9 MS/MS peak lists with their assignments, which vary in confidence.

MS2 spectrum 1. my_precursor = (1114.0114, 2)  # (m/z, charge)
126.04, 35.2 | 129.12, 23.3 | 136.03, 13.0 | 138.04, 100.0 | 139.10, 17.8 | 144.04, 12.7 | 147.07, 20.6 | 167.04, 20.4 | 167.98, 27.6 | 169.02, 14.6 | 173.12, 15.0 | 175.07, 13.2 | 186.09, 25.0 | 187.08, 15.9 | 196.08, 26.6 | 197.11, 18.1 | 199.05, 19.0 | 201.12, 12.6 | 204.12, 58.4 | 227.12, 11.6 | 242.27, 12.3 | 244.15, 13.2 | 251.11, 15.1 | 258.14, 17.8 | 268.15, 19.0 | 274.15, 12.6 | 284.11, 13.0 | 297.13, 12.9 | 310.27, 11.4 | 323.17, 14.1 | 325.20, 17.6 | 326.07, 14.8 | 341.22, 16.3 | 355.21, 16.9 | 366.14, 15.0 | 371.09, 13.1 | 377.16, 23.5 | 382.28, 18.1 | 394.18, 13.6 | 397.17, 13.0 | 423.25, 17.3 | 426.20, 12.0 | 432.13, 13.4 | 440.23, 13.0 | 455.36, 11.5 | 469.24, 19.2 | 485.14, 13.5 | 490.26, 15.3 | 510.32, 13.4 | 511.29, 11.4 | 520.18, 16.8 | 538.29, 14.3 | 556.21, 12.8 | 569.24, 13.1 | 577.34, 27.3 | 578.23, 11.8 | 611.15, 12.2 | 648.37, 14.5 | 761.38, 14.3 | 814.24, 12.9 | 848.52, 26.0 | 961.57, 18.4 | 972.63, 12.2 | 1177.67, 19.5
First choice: GSPTGSS[Phospho]PNNASELSLASLTEK
Certainty: 50%
Next best: GS[Phospho]PTGSSPNNASELSLASLTEK, 25%; GSPTGS[Phospho]SPNNASELSLASLTEK, 15%; GSPT[Phospho]GSSPNNASELSLASLTEK, 5%
Peaks accounted for (top candidate): 577.34 is y5, 848.52 is y8, 377.16 is y3, 129.12 is y1-H2O, 147.07 is y1, 1177.67 is y11, 469.24 is b6-H2O, 961.57 is y9, 382.28 is b5-H2O, 258.14 is y2-H2O, 325.20 is b4-H2O, 490.26 is y4, 648.37 is y6, 761.38 is y7, 556.21 is b7-H3PO4, 242.27 is b3, 578.23 is y5 iso1

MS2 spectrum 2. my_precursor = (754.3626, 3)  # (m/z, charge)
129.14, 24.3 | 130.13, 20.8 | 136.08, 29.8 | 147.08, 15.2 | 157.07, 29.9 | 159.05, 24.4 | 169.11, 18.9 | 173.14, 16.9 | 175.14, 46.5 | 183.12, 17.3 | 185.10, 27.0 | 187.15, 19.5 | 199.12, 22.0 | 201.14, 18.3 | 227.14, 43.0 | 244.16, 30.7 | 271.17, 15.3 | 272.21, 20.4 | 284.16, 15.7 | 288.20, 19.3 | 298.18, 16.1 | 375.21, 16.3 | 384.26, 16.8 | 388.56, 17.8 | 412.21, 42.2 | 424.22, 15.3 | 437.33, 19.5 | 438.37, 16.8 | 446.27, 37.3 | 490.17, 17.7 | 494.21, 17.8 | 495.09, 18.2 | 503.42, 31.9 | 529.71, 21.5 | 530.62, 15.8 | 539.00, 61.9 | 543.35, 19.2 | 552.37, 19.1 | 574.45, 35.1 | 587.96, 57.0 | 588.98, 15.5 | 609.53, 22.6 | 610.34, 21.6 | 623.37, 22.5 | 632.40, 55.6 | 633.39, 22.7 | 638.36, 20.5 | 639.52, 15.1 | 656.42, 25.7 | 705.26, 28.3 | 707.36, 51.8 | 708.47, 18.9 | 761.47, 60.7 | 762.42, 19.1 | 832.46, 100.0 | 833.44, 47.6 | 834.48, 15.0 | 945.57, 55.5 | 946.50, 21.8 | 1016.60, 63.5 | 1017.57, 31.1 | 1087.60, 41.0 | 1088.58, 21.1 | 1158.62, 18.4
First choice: SRPAPES[Phospho]PSNAAALAEWASIR
Certainty: 90%
Next best: SRPAPESPS[Phospho]NAAALAEWASIR, 5%
Peaks accounted for (top candidate): 832.46 is y7, 1016.60 is y9, 539.00 is b11-H3PO4++, 761.47 is y6, 587.96 is b11++, 632.40 is y5, 945.57 is y8, 707.36 is b7-H3PO4, 833.44 is y7 iso1, 175.14 is y1, 227.14 is b2-NH3, 412.21 is b4, 1087.60 is y10 or y20++, 446.27 is y4, 574.45 is b12-H3PO4++, 503.42 is b10-H3PO4++, 1017.57 is y9 iso1, 244.16 is b2, 159.05 is immonium W, 633.39 is y5 iso1, 623.37 is b12++, 946.50 is y8 iso1, 638.36 is b6, 288.20 is y2, 543.35 is b10-H2O++, 552.37 is b10++, 762.42 is y6 iso1, 708.47 is b7-H3PO4 iso1, 1158.62 is y11, 384.26 is a4, 375.21 is y3, 271.17 is y2-NH3

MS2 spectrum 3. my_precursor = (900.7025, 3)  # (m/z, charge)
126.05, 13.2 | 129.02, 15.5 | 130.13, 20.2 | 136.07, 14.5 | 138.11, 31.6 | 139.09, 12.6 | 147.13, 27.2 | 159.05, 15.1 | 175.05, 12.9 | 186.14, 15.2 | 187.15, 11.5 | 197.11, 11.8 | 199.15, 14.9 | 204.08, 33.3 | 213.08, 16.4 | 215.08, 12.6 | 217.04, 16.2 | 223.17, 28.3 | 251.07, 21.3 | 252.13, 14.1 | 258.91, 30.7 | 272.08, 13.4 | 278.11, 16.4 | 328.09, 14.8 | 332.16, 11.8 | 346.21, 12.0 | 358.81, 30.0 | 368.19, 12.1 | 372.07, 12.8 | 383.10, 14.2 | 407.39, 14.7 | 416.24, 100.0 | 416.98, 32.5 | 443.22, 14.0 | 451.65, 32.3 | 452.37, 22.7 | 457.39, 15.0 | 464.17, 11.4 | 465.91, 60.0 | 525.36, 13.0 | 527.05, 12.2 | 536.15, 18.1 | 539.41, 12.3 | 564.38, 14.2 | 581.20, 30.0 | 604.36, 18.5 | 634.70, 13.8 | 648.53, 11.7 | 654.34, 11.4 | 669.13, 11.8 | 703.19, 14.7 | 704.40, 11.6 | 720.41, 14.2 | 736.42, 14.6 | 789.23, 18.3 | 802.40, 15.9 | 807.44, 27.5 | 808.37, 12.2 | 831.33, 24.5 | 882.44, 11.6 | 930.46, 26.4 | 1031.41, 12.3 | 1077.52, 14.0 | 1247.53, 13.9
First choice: unidentified

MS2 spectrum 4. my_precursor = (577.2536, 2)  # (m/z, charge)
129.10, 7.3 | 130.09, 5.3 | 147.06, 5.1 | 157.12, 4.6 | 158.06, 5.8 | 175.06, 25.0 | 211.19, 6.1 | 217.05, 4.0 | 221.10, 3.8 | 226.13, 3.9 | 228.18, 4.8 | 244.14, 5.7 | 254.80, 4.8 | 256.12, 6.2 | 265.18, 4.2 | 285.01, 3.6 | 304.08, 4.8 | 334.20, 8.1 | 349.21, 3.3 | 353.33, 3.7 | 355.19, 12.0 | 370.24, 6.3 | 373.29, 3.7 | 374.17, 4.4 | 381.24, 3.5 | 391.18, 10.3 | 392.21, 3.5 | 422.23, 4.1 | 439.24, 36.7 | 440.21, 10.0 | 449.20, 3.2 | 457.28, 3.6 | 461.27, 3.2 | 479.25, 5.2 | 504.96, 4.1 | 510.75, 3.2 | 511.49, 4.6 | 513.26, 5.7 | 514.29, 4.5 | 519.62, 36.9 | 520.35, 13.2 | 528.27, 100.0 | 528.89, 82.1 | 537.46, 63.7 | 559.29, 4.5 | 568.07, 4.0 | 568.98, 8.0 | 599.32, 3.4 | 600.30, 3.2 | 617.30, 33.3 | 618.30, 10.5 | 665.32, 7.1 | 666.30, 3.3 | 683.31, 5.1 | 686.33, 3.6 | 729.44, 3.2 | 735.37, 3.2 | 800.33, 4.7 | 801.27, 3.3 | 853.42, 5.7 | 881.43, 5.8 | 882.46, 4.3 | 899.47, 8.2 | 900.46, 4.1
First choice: RVNS[Phospho]PESER
Certainty: 98%
Next best: none close
Peaks accounted for: 528.27 is precursor-H3PO4++, 537.46 is b4, 439.24 is b4-H3PO4, 617.30 is y5, 175.06 is y1, 520.35 is y4, 618.30 is y5 iso1, 391.18 is y3, 440.21 is b4-H3PO4 iso1, 899.47 is y8-H3PO4, 129.10 is a1, 665.32 is b6-H3PO4, 370.24 is b3, 256.12 is b2, 158.06 is y1-NH3, 881.43 is b8-H3PO4, 304.08 is y2, 228.18 is a2, 800.33 is y7-H3PO4, 157.12 is y1-H2O, 374.17 is y3-NH3, 900.46 is y8-H3PO4 iso1, 353.33 is b3-NH3, 686.33 is y6-H3PO4, 392.21 is y3 iso1, 599.32 is y5-H2O, 666.30 is b6-H3PO4 iso1

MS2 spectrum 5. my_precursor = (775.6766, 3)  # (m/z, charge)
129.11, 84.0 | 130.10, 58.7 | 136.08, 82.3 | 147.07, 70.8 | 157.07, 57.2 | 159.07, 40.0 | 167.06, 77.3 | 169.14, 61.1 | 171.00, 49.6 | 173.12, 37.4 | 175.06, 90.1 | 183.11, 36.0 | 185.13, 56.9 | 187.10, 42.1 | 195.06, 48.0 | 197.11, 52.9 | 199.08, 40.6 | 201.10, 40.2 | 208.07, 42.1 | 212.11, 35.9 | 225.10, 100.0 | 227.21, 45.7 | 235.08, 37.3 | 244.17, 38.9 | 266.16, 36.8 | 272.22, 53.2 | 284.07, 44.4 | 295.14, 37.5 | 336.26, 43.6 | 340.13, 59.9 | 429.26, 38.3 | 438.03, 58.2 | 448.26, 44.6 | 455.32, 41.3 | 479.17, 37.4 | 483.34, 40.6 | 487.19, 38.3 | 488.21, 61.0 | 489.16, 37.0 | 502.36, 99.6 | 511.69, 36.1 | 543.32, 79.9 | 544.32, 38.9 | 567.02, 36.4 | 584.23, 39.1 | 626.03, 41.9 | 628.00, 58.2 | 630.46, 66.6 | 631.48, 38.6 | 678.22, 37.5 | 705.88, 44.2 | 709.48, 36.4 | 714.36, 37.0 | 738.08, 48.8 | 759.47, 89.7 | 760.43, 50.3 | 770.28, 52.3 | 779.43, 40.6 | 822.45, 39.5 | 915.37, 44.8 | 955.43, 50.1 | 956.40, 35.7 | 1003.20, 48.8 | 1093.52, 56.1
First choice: SHDFYSHELSS[Phospho]PVESPASLR
Certainty: 80%
Next best: SHDFYSHELS[Phospho]SPVESPASLR, 15%
Peaks accounted for (top candidate): 225.10 is b2, 502.36 is b8++, 175.06 is y1, 759.47 is y7, 136.08 is immonium Y, 543.32 is y5, 630.46 is y6, 340.13 is b3, 197.11 is a2, 760.43 is y7 iso1, 955.43 is y9, 544.32 is y5 iso1, 487.19 is b4, 956.40 is y9 iso1

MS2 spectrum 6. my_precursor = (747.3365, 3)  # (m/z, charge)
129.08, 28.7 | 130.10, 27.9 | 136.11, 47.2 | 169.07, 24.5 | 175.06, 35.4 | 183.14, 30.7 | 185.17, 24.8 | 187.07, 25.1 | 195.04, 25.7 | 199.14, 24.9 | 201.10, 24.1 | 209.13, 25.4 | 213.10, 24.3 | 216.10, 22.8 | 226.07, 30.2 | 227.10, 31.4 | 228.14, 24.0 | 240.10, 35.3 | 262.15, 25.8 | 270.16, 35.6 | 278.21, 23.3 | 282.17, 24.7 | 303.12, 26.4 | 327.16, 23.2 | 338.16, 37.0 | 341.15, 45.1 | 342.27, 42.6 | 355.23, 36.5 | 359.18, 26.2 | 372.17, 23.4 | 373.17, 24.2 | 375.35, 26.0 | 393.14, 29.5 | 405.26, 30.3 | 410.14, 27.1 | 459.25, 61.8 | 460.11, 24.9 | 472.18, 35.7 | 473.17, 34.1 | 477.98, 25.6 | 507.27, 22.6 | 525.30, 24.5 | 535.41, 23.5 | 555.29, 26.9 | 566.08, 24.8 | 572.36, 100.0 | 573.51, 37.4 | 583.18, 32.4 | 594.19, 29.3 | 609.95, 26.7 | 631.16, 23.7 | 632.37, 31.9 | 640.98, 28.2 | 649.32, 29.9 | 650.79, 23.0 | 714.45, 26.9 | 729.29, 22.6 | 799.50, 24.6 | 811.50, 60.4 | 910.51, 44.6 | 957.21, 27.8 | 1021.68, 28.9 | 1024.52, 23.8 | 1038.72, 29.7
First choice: ENEMDENLEQVS[Phospho]GIIGNLR
Certainty: 99%
Next best: none close
Peaks accounted for: 572.36 is y5, 459.25 is y4, 811.50 is y14++ or y8-H3PO4, 573.51 is y5 iso1, 270.16 is y2-H2O, 175.06 is y1, 226.07 is b2-H2O, 640.98 is y12-H3PO4++, 555.29 is y5-NH3, 460.11 is y4 iso1, 373.17 is b3, 1024.52 is b18-H2O++, 216.10 is a2, 729.29 is b13-H3PO4++

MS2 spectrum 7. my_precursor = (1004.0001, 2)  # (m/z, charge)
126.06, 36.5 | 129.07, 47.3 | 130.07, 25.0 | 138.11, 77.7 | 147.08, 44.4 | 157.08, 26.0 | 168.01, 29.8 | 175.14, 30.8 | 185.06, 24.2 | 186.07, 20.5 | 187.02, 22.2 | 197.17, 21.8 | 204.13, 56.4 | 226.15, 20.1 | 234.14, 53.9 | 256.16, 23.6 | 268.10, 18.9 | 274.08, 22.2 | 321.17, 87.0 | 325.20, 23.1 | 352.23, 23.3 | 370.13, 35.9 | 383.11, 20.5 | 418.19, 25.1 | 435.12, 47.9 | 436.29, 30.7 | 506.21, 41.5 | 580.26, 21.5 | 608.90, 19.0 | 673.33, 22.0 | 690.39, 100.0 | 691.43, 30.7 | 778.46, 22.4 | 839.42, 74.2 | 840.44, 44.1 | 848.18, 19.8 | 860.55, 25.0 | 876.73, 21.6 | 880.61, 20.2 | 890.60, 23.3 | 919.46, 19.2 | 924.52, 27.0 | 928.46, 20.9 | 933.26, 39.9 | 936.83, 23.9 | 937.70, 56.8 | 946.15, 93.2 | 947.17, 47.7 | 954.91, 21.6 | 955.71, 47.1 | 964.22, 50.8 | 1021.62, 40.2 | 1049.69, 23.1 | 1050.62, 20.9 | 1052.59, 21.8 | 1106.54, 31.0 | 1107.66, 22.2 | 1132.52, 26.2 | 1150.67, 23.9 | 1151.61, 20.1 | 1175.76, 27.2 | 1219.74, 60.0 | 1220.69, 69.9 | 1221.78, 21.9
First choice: LGGPSASLRPLTS[Phospho]PSANSSK
Certainty: 95%
Next best: none close
Peaks accounted for: 690.39 is y7, 321.17 is y3, 839.42 is b9, 1219.74 is b13-H3PO4, 234.14 is y2, 435.12 is y4, 129.07 is y1-H2O, 147.08 is y1, 840.44 is b9 iso1, 506.21 is y5, 691.43 is y7 iso1, 1132.52 is b12-H2O, 418.19 is y4-NH3, 1150.67 is b12, 890.60 is y17++, 1049.69 is b11, 325.20 is b4, 673.33 is y7-NH3, 954.91 is precursor-H3PO4++, 1151.61 is b12 iso1, 919.46 is b10-NH3

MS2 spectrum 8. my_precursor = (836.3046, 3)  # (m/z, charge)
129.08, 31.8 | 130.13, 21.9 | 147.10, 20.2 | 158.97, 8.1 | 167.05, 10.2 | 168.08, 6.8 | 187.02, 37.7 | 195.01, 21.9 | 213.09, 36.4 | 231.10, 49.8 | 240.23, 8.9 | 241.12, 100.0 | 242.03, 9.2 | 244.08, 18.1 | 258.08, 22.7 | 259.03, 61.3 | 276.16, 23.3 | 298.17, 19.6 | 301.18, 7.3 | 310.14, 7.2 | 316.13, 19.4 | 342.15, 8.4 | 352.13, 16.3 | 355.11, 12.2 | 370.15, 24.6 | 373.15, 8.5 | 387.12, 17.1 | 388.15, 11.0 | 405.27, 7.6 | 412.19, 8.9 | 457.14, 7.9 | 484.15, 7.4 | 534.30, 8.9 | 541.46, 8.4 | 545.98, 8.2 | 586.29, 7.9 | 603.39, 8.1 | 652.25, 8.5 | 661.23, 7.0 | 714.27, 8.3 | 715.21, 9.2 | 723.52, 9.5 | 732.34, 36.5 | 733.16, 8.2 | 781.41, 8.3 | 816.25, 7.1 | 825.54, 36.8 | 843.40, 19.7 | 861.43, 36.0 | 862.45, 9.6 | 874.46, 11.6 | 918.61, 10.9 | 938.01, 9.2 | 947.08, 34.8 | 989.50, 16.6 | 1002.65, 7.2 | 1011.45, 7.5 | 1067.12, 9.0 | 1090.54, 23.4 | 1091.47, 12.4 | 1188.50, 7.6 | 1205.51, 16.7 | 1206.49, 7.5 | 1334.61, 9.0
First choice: EEEEGGEGEEEDT[Phospho]KESEEEEK
Certainty: 90%
Next best: none close
Peaks accounted for: 241.12 is b2-H2O, 259.03 is b2, 231.10 is a2, 825.54 is y14-H3PO4++, 861.43 is y7-H2O, 947.08 is y17-H3PO4++, 129.08 is y1-H2O, 370.15 is b3-H2O, 1090.54 is y9-H3PO4, 276.16 is y2, 258.08 is y2-H2O, 147.10 is y1, 387.12 is y3-H2O, 1205.51 is y10-H3PO4, 989.50 is y8-H2O, 1091.47 is y9-H3PO4 iso1, 874.46 is y14++, 918.61 is y16-H3PO4++, 862.45 is y7-H2O iso1, 1334.61 is y11-H3PO4, 534.30 is y4, 652.25 is y10++, 781.41 is y12++, 545.98 is y9-H3PO4++, 405.27 is y3, 1188.50 is y9, 1011.45 is y18-H3PO4++, 1206.49 is y10-H3PO4 iso1, 1002.65 is b18-H3PO4++

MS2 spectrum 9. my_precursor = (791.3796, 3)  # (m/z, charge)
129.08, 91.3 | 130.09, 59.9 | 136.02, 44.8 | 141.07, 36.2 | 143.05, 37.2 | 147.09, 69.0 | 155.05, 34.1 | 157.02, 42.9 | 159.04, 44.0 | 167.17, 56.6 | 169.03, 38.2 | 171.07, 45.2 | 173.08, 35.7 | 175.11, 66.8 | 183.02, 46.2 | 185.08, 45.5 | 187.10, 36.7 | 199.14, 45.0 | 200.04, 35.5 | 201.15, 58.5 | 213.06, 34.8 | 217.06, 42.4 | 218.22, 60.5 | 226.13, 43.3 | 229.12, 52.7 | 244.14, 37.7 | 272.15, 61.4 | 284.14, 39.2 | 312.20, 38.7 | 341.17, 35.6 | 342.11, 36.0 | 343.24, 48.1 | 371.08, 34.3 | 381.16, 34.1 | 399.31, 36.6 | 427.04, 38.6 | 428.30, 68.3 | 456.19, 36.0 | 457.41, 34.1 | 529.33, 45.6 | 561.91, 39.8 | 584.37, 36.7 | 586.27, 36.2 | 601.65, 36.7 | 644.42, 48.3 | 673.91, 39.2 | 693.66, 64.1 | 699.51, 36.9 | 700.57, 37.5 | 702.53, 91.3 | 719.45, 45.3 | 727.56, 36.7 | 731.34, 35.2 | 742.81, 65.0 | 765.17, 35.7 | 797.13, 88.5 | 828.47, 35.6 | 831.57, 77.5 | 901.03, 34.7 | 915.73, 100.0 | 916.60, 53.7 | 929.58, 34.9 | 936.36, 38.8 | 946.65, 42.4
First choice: unknown

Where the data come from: The sample was sourced from Mus musculus. The instrument used was Orbitrap Fusion Lumos. The fragment scans are low resolution (about ±0.5 m/z).